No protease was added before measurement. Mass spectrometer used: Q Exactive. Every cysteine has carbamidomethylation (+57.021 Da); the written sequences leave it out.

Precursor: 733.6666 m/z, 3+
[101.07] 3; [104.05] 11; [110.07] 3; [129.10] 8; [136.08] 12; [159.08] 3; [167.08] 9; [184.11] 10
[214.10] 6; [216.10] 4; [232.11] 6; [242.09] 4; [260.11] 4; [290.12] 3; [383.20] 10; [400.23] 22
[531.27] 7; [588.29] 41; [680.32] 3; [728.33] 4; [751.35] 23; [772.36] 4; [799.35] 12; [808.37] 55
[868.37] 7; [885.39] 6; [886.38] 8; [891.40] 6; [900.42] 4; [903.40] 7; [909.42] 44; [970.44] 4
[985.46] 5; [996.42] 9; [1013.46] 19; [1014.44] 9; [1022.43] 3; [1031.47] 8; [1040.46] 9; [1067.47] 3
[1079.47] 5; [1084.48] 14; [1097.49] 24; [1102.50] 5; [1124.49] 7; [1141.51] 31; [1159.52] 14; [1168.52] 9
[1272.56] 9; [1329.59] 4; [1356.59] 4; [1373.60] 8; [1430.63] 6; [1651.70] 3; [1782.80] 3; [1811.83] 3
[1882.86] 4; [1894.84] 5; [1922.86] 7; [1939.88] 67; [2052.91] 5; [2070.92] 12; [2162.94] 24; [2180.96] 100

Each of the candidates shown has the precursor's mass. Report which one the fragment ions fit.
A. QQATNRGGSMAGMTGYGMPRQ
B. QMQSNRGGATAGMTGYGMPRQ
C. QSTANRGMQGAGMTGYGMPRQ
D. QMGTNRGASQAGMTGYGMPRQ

It is D, QMGTNRGASQAGMTGYGMPRQ. Matched b and y ions stand at 15 for A, 18 for B, 17 for C and 20 for D.

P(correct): 99%
Marked peaks:
| m/z | ion |
|---|---|
| 104.05 | M immonium |
| 136.08 | Y immonium |
| 159.08 | internal GT |
| 216.10 | internal TN |
| 232.11 | a2 |
| 242.09 | b2-H2O |
| 260.11 | b2 |
| 290.12 | internal MGT |
| 383.20 | y3-NH3 |
| 400.23 | y3 |
| 531.27 | y4 |
| 588.29 | y5 |
| 751.35 | y6 |
| 799.35 | b8-NH3 |
| 808.37 | y7 |
| 885.39 | b9-H2O |
| 886.38 | b9-NH3 |
| 891.40 | y17(2+) |
| 903.40 | b9 |
| 909.42 | y8 |
| 970.44 | y19(2+) |
| 1013.46 | b10-H2O |
| 1014.44 | b10-NH3 |
| 1031.47 | b10 |
| 1040.46 | y9 |
| 1079.47 | y10-H2O |
| 1097.49 | y10 |
| 1102.50 | b11 |
| 1141.51 | b12-H2O |
| 1159.52 | b12 |
| 1168.52 | y11 |
| 1272.56 | b13-H2O |
| 1373.60 | b14-H2O |
| 1430.63 | b15-H2O |
| 1651.70 | b17-NH3 |
| 1882.86 | y18 |
| 1922.86 | y19-NH3 |
| 1939.88 | y19 |
| 2052.91 | b20 |
| 2070.92 | y20 |